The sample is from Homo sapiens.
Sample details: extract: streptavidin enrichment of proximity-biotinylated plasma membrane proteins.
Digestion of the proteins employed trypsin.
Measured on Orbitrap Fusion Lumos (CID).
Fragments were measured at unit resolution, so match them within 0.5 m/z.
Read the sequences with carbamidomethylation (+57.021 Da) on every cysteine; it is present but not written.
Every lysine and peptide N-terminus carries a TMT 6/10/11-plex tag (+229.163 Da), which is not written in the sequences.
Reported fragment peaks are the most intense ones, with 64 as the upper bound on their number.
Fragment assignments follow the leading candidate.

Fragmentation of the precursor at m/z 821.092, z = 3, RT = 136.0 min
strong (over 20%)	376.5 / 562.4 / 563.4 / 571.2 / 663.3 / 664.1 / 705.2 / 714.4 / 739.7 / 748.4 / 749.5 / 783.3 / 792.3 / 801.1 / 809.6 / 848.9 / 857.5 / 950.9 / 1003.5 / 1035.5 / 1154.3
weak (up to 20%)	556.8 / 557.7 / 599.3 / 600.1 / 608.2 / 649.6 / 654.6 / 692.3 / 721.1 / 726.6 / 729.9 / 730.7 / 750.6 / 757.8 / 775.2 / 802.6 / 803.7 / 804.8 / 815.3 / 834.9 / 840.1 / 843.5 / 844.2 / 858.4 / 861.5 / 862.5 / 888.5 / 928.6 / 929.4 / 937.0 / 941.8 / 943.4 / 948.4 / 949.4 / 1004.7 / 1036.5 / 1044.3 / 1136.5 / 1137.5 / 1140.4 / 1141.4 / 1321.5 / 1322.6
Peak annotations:
748.4 → y3+
562.4 → y2+
950.9 → b15++
783.3 → b5-H2O+
749.5 → y3+ M+1
714.4 → b4+
801.1 → b13++
376.5 → y1+
663.3 → b10++
857.5 → b14++
1003.5 → b7+
563.4 → y2+ M+1
571.2 → b8++
1035.5 → y6+
1136.5 → y7+
757.8 → b12++
861.5 → y4+
1036.5 → y6+ M+1
948.4 → y5+
729.9 → y10++
1137.5 → y7+ M+1
599.3 → b9++
949.4 → y5+ M+1
862.5 → y4+ M+1
843.5 → y4-H2O+
1140.4 → b8+
1321.5 → y9+
815.3 → precursor-H2O+++
1322.6 → y9+ M+1
1141.4 → b8+ M+1
888.5 → b6+
721.1 → y10-H2O++
Hits:
1. GWLQSSDHGQTSSLWWK: very strong, 99%
Neutral mass: 2460.254 Da